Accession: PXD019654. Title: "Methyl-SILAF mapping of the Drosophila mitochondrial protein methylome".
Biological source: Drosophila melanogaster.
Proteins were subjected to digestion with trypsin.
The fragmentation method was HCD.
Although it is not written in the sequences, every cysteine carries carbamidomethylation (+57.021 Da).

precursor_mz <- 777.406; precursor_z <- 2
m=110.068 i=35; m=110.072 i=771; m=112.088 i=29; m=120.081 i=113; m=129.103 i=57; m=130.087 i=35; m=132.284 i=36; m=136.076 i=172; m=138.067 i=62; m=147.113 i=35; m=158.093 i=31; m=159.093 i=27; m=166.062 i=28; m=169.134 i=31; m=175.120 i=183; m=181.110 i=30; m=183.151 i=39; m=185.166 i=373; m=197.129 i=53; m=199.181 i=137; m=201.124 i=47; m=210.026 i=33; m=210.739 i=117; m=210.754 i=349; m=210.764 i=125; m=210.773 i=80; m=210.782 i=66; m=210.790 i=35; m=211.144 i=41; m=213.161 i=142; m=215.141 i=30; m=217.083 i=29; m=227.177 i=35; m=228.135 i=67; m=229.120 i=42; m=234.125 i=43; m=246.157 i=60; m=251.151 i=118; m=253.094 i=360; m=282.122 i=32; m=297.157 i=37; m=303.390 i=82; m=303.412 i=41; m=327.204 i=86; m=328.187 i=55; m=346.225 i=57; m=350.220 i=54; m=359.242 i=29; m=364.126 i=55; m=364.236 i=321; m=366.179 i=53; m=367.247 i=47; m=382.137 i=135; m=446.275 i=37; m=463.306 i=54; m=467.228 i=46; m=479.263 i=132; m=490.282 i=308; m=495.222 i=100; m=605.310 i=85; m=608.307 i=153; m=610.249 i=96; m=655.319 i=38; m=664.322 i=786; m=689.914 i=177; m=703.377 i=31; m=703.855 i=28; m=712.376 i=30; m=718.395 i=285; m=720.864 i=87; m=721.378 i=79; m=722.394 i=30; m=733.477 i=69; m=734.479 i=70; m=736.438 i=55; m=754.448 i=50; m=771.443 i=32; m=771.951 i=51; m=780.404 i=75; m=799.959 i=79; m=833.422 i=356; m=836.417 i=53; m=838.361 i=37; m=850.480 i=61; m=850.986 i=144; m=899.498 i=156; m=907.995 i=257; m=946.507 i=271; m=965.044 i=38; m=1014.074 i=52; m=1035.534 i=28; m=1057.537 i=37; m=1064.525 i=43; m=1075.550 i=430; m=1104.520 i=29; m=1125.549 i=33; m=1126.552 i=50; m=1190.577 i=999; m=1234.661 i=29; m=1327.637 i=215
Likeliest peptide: ILHDEIDLDMLAR
Certainty: very high, 99%
Other contenders: nothing close
Mods: none
Molecular formula: C67H112N18O22S
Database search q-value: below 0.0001
Protein match: ATP-dependent zinc metalloprotease YME1L (YME1L, F3YDF1)
Protein's organism: Drosophila melanogaster
Precursor neutral mass: 1552.797 Da
Order not shown by the fragments: none
What each peak is: 1190.577 [y10]; 664.322 [y11^2]; 110.072 [Imm-H]; 1075.550 [y9]; 253.094 [internal HD]; 833.422 [y7]; 364.236 [b3]; 490.282 [y4]; 718.395 [y6]; 946.507 [y8]; 1327.637 [y11]; 175.120 [y1]; 608.307 [b5]; 199.181 [a2]; 382.137 [internal HDE]; 479.263 [b4]; 251.151 [internal LH]; 495.222 [internal LHDE]; 720.864 [y12^2]; 605.310 [y5]; 246.157 [y2]; 346.225 [b3-H2O]; 364.126 [internal HDE-H2O]; 366.179 [internal LHD]; 836.417 [b7]; 201.124 [internal ID-CO]; 1064.525 [b9]; 229.120 [internal ID]; 655.319 [y11-H2O^2]; 1057.537 [y9-H2O]; 227.177 [b2]; 158.093 [y1-NH3]; 703.377 [b6-H2O]; 112.088 [Imm-R-NH3]; 359.242 [y3]